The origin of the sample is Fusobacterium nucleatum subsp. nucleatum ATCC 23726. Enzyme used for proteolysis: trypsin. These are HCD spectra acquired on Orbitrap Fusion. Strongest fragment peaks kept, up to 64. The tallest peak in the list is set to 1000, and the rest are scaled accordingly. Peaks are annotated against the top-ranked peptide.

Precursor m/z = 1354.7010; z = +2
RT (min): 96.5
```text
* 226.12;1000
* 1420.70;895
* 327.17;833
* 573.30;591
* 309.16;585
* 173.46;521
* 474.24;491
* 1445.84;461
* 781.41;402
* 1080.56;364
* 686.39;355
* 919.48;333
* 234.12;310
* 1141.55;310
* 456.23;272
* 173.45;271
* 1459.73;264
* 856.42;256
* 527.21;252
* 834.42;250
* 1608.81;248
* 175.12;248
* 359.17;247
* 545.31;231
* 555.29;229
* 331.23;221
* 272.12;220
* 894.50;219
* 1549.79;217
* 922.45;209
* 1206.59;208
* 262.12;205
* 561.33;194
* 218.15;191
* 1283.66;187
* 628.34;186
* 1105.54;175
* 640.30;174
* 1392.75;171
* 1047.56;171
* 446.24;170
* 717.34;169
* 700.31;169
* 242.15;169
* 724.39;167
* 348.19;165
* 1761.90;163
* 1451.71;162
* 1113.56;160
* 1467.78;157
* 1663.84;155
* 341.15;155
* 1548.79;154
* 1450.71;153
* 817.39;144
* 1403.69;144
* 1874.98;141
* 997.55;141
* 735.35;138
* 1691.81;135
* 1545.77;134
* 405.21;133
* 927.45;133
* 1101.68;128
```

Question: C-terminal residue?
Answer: K, lysine.

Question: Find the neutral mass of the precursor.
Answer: Result 2707.387 Da; calc: (m/z − 1.00728) × 2.

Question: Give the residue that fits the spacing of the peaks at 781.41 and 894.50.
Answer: The step is 113.09; leucine or isoleucine (L/I) has residue mass 113.08 and matches it.

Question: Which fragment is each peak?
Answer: 218.15 -> y2 | 226.12 -> int PGA | 234.12 -> a2 | 262.12 -> b2 | 309.16 -> int PQT-H2O | 327.17 -> int PQT | 331.23 -> y3 | 341.15 -> int PGAD | 348.19 -> int TFV | 359.17 -> b3 | 474.24 -> int FPQT | 527.21 -> int PGADGE | 561.33 -> y5 | 573.30 -> int PQTFV | 686.39 -> int PQTFVI | 717.34 -> b6-H2O | 724.39 -> y6 | 735.35 -> b6 | 781.41 -> y7 | 817.39 -> b7-NH3 | 834.42 -> b7 | 894.50 -> y8 | 1080.56 -> y10 | 1420.70 -> y14 | 1548.79 -> y15 | 1549.79 -> y15 13C | 1761.90 -> y17 | 1874.98 -> y18

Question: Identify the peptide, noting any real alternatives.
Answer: NFPQTFVIVNKPGADGEIGYTELAK
How sure: 0.99
Other contenders: none close

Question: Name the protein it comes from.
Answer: Recombinase RecA (HMPREF0397_1072, D5RCY7), residues 64 to 88.